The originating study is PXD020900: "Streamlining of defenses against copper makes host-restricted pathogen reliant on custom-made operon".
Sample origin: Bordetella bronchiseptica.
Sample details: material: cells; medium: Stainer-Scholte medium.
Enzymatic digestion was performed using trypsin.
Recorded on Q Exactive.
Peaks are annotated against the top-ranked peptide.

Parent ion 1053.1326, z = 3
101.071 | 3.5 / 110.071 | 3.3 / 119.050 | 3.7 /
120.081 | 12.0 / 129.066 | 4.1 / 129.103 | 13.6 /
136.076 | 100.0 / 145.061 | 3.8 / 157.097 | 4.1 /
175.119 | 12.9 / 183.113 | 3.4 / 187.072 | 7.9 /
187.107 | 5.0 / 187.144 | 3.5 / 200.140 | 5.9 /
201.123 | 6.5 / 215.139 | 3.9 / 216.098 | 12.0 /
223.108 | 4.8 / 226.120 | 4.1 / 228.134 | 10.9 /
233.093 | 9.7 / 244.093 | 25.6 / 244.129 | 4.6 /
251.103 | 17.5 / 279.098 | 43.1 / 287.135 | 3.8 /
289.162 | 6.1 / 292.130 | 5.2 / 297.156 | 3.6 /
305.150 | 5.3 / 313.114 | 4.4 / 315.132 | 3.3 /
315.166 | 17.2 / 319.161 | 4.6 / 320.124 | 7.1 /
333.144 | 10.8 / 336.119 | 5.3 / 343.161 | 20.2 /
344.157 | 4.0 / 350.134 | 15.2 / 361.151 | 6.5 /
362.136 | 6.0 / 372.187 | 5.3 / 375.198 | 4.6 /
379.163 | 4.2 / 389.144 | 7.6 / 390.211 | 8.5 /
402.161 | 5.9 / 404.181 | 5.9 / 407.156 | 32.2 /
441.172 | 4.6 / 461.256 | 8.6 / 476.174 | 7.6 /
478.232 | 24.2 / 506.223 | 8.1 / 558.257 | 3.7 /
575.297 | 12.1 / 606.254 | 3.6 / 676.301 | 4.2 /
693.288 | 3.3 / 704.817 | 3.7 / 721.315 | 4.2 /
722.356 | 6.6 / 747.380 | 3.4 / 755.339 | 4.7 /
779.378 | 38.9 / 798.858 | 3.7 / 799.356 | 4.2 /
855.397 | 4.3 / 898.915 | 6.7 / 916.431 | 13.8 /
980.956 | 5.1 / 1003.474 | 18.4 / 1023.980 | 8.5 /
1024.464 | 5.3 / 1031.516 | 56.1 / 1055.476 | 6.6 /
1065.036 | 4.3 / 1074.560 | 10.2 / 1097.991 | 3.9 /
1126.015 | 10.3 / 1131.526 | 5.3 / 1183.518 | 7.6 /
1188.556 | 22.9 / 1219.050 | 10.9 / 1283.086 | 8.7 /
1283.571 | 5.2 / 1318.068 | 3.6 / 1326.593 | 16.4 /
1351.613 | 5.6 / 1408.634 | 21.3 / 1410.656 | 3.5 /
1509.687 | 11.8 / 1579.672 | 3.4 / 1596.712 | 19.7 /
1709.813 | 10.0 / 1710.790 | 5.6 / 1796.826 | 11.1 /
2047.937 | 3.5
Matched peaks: 101.071 = imm(Q); 110.071 = imm(H); 120.081 = imm(F); 129.066 = internal AG; 129.103 = internal GV-CO; 136.076 = imm(Y); 145.061 = internal SG; 157.097 = internal GV; 175.119 = y1; 183.113 = internal SL-H2O; 187.072 = internal DA; 187.107 = internal VS; 201.123 = internal SL; 216.098 = internal QS; 226.120 = internal GVS-H2O; 228.134 = internal AGV; 244.093 = internal DAG; 244.129 = internal GVS; 251.103 = a2; 279.098 = b2; 287.135 = internal NAT; 289.162 = y2; 292.130 = internal GFS; 315.132 = internal GAAD; 315.166 = internal AGVS; 320.124 = internal DGF; 343.161 = internal DAGV; 350.134 = b3; 379.163 = a4; 389.144 = b4-H2O; 390.211 = y3; 407.156 = b4; 478.232 = a5; 506.223 = b5; 558.257 = y5-NH3; 575.297 = y5; 676.301 = y12++; 704.817 = y13++; 721.315 = b8; 722.356 = y6; 755.339 = y14++; 779.378 = y7; 798.858 = y15++; 799.356 = y15++ 13C; 855.397 = y16++; 898.915 = y17++; 916.431 = y8; 1003.474 = y9; 1023.980 = y19++; 1126.015 = y21++; 1131.526 = y10; 1183.518 = y22++; 1188.556 = y11; 1219.050 = y23++; 1283.086 = y25++; 1318.068 = y26-NH3++; 1326.593 = y26++; 1351.613 = y12; 1408.634 = y13; 1509.687 = y14; 1579.672 = y15-NH3; 1596.712 = y15; 1709.813 = y16; 1796.826 = y17
Leading candidate: YDAGVSGAADGFSYSLSTGYGQSHGFNATNR
Confidence: 0.99
Modifications: none | Formula: C136H193N39O49 | Matched intensity: 76% | Bond coverage: 25 of 30 | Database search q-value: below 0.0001 | Protein match: TonB-dependent vitamin B12 receptor (L490_4280, A0ABR4RIZ5) | Residues: 167-197 | Taxon: Bordetella bronchiseptica | Neutral mass: 3156.376 Da | Order not fixed by the main ion series: Y1-D2, G7-A8, G11-F12, S13-Y14, N27-A28